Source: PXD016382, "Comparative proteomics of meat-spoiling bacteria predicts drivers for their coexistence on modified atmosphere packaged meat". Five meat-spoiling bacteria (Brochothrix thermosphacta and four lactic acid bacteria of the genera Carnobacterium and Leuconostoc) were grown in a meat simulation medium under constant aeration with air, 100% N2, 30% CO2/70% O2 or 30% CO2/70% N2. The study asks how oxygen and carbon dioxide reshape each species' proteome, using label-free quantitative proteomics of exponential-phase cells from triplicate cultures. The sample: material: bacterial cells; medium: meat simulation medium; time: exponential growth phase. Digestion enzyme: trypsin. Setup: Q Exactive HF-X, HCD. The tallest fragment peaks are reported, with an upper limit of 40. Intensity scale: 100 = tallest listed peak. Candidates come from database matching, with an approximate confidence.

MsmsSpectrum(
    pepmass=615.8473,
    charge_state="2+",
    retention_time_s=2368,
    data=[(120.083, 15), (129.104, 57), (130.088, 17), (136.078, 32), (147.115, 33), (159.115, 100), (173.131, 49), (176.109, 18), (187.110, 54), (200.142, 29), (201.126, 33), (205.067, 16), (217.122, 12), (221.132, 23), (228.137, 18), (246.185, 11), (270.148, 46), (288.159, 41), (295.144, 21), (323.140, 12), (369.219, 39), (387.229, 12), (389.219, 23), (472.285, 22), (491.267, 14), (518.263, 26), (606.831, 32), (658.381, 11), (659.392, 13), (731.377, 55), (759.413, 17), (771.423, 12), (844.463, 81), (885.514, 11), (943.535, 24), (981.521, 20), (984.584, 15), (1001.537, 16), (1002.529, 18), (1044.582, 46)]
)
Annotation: y1 (147.12), y3 (389.22), y4 (518.26), y6 (731.38), y7 (844.46), y8 (943.54), y9 (1044.58), b2 (187.11), b3 (288.16), b4 (387.23), y1-H2O (129.10), y1-NH3 (130.09), b3-H2O (270.15), b4-H2O (369.22), a2 (159.12), internal VT-CO (173.13), internal LN-CO (200.14), internal VT (201.13), internal LN (228.14)
Candidate: SVTVLNVENQK
Estimated confidence: 99%
Other contenders: none in contention
Modifications: none
Calculated monoisotopic mass: 1229.6616 Da
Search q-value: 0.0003
Protein match: Malonyl CoA-acyl carrier protein transacylase (fabD, A0AAW9K019)
Protein positions: 289-299
Protein's organism: Carnobacterium maltaromaticum
Residues whose order the peaks leave open: S1-V2, N6-V7, N9-Q10